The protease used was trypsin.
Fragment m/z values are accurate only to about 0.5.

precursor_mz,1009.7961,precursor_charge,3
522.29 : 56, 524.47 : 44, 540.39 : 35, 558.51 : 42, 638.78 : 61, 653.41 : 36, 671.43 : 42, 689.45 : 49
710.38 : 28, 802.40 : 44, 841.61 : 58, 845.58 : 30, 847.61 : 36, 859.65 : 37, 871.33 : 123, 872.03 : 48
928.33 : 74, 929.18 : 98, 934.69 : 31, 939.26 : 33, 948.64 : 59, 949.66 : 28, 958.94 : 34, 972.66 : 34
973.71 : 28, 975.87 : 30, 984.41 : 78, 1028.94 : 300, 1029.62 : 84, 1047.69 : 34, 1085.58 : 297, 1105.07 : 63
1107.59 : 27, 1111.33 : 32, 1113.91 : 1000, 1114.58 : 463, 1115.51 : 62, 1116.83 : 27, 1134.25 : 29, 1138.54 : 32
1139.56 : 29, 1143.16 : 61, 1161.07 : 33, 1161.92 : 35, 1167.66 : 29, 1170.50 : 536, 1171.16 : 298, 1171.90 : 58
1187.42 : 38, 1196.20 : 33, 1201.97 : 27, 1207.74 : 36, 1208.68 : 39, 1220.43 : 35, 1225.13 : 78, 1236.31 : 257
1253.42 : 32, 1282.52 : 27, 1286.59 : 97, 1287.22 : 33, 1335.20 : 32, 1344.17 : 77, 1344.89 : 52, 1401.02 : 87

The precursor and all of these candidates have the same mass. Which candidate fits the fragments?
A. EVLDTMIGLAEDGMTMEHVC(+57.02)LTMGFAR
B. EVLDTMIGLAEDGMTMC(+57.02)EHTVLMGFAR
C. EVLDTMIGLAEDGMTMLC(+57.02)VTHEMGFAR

C; EVLDTMIGLAEDGMTMLC(+57.02)VTHEMGFAR. Matches among the b and y ions: 13 for A, 14 for B and 18 for C.

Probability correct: 99%
Ions assigned: y(20)^2 1113.91; y(21)^2 1170.50; y(18)^2 1028.94; y(15)^2 871.33; y(9)-H2O 1029.62; y(8) 948.64; b(8)-H2O 841.61; b(13) 1344.89; b(6) 689.45; b(6)-H2O 671.43; b(5) 558.51; b(8) 859.65; y(10) 1207.74; y(7) 847.61; b(5)-H2O 540.39; b(9) 972.66; y(9) 1047.69; y(6) 710.38; y(8)+i 949.66